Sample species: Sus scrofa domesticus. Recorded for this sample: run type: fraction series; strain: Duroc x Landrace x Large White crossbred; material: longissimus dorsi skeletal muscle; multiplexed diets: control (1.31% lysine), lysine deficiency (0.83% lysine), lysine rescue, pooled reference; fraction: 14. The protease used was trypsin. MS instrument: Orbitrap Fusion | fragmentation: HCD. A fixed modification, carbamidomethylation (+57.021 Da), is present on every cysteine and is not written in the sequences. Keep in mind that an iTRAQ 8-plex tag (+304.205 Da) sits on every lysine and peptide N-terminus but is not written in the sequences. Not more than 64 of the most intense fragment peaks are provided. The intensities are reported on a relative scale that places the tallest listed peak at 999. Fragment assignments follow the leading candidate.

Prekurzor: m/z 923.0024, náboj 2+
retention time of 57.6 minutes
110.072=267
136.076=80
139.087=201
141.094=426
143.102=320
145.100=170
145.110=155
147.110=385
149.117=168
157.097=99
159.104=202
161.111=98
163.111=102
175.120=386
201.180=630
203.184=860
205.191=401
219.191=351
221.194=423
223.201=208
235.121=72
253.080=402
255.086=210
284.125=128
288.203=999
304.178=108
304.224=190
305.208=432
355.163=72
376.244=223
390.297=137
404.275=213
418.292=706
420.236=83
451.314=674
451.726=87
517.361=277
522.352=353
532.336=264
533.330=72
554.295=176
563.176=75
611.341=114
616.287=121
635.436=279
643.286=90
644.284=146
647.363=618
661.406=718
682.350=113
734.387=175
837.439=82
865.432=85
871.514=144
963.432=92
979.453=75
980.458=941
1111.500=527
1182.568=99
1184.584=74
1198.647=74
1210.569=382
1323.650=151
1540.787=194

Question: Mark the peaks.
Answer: 451.314: y1 +K, 522.352: y2 +A, 635.436: y3 +L, 1198.647: y8, 418.292: b1 +L, 532.336: b2 +N, 647.363: b3 +D, 734.387: b4 +S, 865.432: b5 +M, 980.458: b6 +D, 1111.500: b7 +M, 1210.569: b8 +V, 1323.650: b9 +L, 963.432: b6-NH3, 390.297: a1, 837.439: a5, 1182.568: a8, 305.208: tag ion

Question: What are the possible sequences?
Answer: LNDSMDMVLAK, 0.99